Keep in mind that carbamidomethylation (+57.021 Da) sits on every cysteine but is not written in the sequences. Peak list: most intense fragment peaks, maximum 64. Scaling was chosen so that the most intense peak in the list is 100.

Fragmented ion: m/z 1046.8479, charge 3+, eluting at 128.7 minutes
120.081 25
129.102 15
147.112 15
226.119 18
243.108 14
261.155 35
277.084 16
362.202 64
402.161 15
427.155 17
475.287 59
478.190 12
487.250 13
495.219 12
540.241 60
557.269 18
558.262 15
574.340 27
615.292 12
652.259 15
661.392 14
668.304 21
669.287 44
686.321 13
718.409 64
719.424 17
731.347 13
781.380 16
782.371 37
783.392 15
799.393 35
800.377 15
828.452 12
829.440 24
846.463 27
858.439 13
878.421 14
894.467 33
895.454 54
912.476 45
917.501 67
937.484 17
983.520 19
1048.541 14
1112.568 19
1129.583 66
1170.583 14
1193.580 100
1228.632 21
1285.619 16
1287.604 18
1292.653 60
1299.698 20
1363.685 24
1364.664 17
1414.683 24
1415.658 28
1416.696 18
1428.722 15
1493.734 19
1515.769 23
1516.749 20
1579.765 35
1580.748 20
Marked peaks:
| m/z | ion |
|---|---|
| 120.08 | immonium F |
| 129.10 | y1-H2O |
| 147.11 | y1 |
| 243.11 | b2 |
| 261.16 | y2 |
| 277.08 | M[+15.9949]E internal |
| 362.20 | y3 |
| 402.16 | ASEN internal |
| 427.16 | b4-NH3 |
| 475.29 | y4 |
| 478.19 | SENF internal |
| 540.24 | b5-NH3 |
| 557.27 | b5 |
| 661.39 | y6 |
| 668.30 | b6-H2O |
| 669.29 | b6-NH3 |
| 718.41 | y7 |
| 781.38 | b7-H2O |
| 782.37 | b7-NH3 |
| 799.39 | b7 |
| 828.45 | y8-H2O |
| 829.44 | y8-NH3 |
| 846.46 | y8 |
| 894.47 | b8-H2O |
| 895.45 | b8-NH3 |
| 912.48 | b8 |
| 917.50 | y9 |
| 983.52 | b9 |
| 1129.58 | y11-CH4SO |
| 1170.58 | y22 2+ |
| 1193.58 | y11 |
| 1292.65 | y12 |
| 1363.69 | y13 |
| 1428.72 | y14-CH4SO |
| 1515.77 | y15-CH4SO |
| 1579.77 | y15 |
First choice: QNSNIELIASENFVSEAVM[+15.9949]EAQGSVLTNK
Reliability: secure
Competing matches: n/a
Precursor error: +1.0 ppm
Share of listed intensity explained: 72%
Bonds covered: 17 of 28
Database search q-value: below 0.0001
Protein: Serine hydroxymethyltransferase (glyA, P66803)
Location: 22-50
Protein's organism: Staphylococcus aureus

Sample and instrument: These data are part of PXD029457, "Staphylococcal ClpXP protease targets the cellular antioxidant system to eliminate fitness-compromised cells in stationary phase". The material is from Staphylococcus aureus. Proteins were digested with trypsin. Recorded on Orbitrap Fusion Lumos.